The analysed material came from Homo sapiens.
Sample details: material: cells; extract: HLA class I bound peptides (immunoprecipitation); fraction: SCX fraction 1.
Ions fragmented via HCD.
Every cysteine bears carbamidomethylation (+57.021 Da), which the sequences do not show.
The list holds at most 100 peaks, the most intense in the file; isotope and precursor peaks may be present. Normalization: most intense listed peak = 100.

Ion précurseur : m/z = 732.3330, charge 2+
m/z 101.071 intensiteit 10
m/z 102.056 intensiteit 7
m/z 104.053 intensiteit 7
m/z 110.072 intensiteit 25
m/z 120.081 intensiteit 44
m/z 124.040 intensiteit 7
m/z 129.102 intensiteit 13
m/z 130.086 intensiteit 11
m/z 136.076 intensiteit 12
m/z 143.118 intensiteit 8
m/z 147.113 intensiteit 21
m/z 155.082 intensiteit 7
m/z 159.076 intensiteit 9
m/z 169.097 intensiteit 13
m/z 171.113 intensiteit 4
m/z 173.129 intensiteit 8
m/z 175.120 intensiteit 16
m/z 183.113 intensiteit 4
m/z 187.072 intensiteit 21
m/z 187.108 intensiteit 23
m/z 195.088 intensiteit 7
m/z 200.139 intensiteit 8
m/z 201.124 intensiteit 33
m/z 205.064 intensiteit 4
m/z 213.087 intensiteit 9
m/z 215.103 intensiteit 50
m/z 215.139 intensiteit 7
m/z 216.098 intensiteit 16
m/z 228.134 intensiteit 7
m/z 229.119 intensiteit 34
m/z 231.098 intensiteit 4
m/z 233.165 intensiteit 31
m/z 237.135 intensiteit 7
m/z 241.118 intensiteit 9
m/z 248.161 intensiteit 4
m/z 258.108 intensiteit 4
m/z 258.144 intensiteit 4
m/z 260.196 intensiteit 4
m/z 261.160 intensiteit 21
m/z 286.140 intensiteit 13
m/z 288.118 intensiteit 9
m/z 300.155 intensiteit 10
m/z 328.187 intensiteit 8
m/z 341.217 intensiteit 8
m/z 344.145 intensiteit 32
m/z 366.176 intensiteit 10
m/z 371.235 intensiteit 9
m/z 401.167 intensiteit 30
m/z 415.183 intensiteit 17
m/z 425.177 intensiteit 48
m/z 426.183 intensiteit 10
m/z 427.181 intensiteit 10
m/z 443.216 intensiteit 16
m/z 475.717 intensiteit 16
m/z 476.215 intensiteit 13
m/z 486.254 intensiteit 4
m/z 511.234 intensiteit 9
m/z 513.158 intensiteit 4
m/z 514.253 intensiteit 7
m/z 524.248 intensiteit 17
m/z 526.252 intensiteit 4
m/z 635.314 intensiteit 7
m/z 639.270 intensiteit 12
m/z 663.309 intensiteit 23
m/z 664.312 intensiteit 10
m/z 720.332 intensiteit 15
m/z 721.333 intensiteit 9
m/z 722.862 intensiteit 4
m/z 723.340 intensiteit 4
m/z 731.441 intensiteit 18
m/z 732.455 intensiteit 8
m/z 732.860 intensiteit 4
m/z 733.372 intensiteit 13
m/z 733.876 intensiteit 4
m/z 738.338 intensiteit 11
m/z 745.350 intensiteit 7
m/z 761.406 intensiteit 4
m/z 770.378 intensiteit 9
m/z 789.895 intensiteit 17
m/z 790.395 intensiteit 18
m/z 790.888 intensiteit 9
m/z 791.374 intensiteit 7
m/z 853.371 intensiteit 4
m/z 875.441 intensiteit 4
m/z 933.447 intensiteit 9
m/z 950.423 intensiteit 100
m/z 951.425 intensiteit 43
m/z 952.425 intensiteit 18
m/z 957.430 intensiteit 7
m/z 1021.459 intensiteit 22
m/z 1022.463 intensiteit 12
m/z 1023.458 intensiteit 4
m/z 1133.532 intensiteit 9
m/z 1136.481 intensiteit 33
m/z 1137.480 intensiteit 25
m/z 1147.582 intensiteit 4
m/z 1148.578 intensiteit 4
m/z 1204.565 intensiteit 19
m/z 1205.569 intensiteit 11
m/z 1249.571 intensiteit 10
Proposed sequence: VDIDAPDVDVHGPD
Confidence in the match: 0.99
PTMs: none | Molecular formula: C62H94N16O25 | Monoisotopic mass: 1462.6576 Da | Cleavages seen: 11 of 13 | Precursor neutral mass: 1462.651 Da | Order taken from the database: V1-D2, P13-D14
Interpreted peaks:
110.072: imm. H
187.108: a2
213.087: y2-H2O
215.103: b2
231.098: y2
288.118: y3
300.155: internal-IDA
328.187: b3
344.145: internal-DID
415.183: internal-DIDA
425.177: y4
426.183: y4+i
427.181: y8(2+)
443.216: b4
475.717: y9(2+)
476.215: y9(2+)+i
486.254: a5
511.234: y10(2+)
514.253: b5
524.248: y5
526.252: internal-PDVDV
639.270: y6
663.309: internal-PDVDVH
664.312: internal-PDVDVH+i
720.332: y7-H2O
721.333: y7-H2O+i
723.340: prec-H2O(2+)
738.338: y7
853.371: y8
950.423: y9
951.425: y9+i
952.425: y9+2i
1021.459: y10
1022.463: y10+i
1023.458: y10+2i
1136.481: y11
1137.480: y11+i
1249.571: y12